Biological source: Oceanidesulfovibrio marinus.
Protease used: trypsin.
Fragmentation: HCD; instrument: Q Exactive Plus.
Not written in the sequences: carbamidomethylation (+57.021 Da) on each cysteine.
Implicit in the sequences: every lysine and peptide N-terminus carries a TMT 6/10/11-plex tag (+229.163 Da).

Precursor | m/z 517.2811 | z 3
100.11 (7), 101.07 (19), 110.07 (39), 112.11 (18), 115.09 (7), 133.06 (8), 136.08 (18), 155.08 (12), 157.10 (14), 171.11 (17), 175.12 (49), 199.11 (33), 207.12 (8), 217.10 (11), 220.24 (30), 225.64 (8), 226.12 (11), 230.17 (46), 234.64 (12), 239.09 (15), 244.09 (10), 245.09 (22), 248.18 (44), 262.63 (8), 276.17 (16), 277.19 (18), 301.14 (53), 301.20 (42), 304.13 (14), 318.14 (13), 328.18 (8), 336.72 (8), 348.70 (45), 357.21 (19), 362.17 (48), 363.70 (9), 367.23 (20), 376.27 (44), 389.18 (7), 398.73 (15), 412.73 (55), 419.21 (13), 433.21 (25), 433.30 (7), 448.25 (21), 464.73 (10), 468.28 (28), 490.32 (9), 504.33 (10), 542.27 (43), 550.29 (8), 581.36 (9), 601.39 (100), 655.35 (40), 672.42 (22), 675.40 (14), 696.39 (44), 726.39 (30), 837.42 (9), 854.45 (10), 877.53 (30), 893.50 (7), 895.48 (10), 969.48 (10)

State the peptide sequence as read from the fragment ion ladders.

The precursor at m/z 517.2811, charge 3+, has a neutral mass of 1548.821 Da.

y ions in order from the C-terminus, measured from water plus a proton (19.018):
y1 175.12: +156.10 = R
y2 276.17: +101.05 = T
y4 542.27: +266.10 = a gap, perhaps E + H
y5 655.35: +113.08 = L/I
y6 726.39: +71.04 = A
y7 854.45: +128.06 = Q
y8 969.48: +115.03 = D
Subtracting the last y ion from MH+: 580.35 = unidentified residues

Stepping through the b ions from the N-terminus, beginning from a proton (1.007):
b1 367.23: +366.22 = H with the terminal +229.16
b2 468.28: +101.05 = T
b3 581.36: +113.08 = L/I
b4 696.39: +115.03 = D
b6 895.48: +199.09 = a gap, perhaps A + Q

Reading, N- to C-terminus: HTLDQAL[266.10]TR (unresolved stretches are given as masses). Each L may be isoleucine.

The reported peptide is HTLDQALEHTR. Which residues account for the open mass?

EH weighs 266.102, for the gap of 266.10.
The whole peptide comes to 1548.821 Da, against 1548.821 measured.

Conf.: 0.99
Peak labels:
m/z 412.73: b5²⁺
m/z 175.12: y1
m/z 230.17: whole tag
m/z 348.70: b4²⁺
m/z 696.39: b4
m/z 542.27: y4
m/z 655.35: y5
m/z 110.07: imm H
m/z 726.39: y6
m/z 468.28: b2
m/z 448.25: b6²⁺
m/z 367.23: b1
m/z 101.07: imm Q
m/z 276.17: y2
m/z 419.21: y7-NH3²⁺
m/z 234.64: b2²⁺
m/z 854.45: y7
m/z 895.48: b6
m/z 969.48: y8
m/z 581.36: b3
m/z 363.70: y6²⁺
m/z 837.42: y7-NH3
m/z 225.64: b2-H2O²⁺
m/z 328.18: y5²⁺
m/z 262.63: y4-H2O²⁺
m/z 207.12: y3²⁺